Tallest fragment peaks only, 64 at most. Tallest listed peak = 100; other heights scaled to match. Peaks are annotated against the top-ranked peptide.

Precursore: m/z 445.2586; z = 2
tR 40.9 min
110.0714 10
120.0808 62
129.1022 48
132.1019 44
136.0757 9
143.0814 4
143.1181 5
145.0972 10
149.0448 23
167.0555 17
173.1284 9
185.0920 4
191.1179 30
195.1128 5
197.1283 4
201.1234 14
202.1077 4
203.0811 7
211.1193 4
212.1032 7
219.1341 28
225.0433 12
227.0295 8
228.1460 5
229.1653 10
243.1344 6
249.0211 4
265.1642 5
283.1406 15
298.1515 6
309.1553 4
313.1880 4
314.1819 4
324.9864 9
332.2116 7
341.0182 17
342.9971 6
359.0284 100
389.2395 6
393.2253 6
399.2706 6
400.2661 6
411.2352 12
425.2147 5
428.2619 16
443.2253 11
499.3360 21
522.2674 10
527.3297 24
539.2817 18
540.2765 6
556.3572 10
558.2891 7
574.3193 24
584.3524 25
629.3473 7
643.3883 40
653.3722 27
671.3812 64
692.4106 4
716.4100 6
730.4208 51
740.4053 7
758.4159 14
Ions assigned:
| m/z | ion |
|---|---|
| 132.1019 | y1 +L |
| 219.1341 | y2 +S |
| 228.1460 | b2 +AR |
| 428.2619 | b4 +SL |
| 527.3297 | b5 +V |
| 584.3524 | b6 +G |
| 671.3812 | b7 +S |
| 758.4159 | b8 +S |
| 201.1234 | y2-H2O |
| 211.1193 | b2-NH3 |
| 298.1515 | b3-NH3 |
| 411.2352 | b4-NH3 |
| 653.3722 | b7-H2O |
| 740.4053 | b8-H2O |
| 400.2661 | a4 |
| 499.3360 | a5 |
| 556.3572 | a6 |
| 643.3883 | a7 |
| 730.4208 | a8 |
Proposed sequence: ARSLVGSSL - high
Modifications: none; Chemical formula: C37H68N12O13; Monoisotopic mass: 888.5029 Da; Precursor mass error: -0.3 ppm; Matched intensity: 42%; Source protein: Inhibitor of nuclear factor kappa-B kinase subunit alpha (CHUK, O15111); Residues: 663-671; Taxon: Homo sapiens

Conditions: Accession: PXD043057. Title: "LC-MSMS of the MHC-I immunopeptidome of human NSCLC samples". Taxonomy: Homo sapiens. The peptides went into the measurement without being digested by a protease. Instrument: orbitrap.